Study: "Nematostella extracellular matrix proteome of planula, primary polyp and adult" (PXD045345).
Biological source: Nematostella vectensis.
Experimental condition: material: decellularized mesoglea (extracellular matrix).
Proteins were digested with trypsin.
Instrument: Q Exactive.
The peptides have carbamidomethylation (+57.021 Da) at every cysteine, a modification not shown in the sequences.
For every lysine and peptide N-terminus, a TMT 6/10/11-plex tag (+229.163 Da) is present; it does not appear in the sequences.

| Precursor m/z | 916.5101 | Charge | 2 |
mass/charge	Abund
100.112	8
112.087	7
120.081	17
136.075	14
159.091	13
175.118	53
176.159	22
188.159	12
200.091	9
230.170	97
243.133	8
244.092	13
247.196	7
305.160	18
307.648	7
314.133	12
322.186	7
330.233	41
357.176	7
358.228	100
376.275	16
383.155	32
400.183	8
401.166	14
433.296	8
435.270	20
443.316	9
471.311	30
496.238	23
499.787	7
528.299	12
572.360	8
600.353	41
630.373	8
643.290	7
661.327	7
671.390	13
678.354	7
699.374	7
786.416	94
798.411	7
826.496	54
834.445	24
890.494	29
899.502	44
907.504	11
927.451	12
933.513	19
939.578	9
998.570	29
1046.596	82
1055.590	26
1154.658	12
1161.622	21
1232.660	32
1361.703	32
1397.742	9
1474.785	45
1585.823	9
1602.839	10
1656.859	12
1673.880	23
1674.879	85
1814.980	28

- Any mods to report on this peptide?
  No modifications to list.

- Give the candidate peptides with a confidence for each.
  QLEADIVGVNEIFR (99%)

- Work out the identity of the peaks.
  112.087	immonium R-NH3
120.081	immonium F
175.118	y1
230.170	cleaved tag
243.133	internal LE
244.092	internal NE
305.160	y2-NH3
322.186	y2
330.233	a1
357.176	internal NEI
358.228	b1
400.183	internal GVNE
435.270	y3
443.316	a2
471.311	b2
572.360	a3
600.353	b3
661.327	y5-NH3
671.390	b4
678.354	y5
786.416	b5
834.445	y7
899.502	b6
907.504	precursor-H2O^2
933.513	y8
998.570	b7
1046.596	y9
1055.590	b8
1154.658	b9
1161.622	y10
1232.660	y11
1361.703	y12
1397.742	b11
1474.785	y13

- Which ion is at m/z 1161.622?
  m/z 1161.622 is labelled y10, which refers to the last 10 residues (DIVGVNEIFR), charge 1+.

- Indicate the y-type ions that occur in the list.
  y1, y2, y3, y5, y7, y8, y9, y10, y11, y12 and y13.